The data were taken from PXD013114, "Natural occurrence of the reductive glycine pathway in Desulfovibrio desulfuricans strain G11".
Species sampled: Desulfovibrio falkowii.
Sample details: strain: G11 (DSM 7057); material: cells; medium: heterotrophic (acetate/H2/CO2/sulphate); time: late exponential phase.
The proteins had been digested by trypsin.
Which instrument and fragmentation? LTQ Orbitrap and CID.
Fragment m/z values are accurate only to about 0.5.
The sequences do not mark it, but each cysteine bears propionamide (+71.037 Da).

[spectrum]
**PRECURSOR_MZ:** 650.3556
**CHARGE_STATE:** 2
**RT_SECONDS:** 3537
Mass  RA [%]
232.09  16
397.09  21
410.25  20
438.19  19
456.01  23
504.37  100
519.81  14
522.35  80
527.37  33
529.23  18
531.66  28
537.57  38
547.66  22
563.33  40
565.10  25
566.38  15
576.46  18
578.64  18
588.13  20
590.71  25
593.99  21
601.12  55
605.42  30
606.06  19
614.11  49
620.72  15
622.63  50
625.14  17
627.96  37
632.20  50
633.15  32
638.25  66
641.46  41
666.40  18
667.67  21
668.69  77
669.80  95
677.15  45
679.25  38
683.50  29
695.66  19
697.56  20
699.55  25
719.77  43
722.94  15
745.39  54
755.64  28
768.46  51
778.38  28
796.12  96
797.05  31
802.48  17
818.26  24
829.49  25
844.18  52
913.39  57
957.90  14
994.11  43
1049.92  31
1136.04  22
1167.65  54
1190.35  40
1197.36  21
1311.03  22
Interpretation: VGEGIVQIGNTGR
Match confidence: confident
Other contenders: none
Calculated mass: 1298.6943 Da; Intensity explained: 19%; Cleavages seen: 6 of 12; Source protein: Phosphate-binding protein (Defa_17540, A0ABQ0E9G3); Protein positions: 79-91; Residues the ladder does not order: G2-I5, G9-T11, G12-R13
Marked peaks:
y5	504.37
y12^2+	601.12
y7	745.39
y8	844.18
prec-H2O^2+	641.46
b7	683.50
b8-H2O	778.38
b5	456.01
b5-H2O	438.19
y2	232.09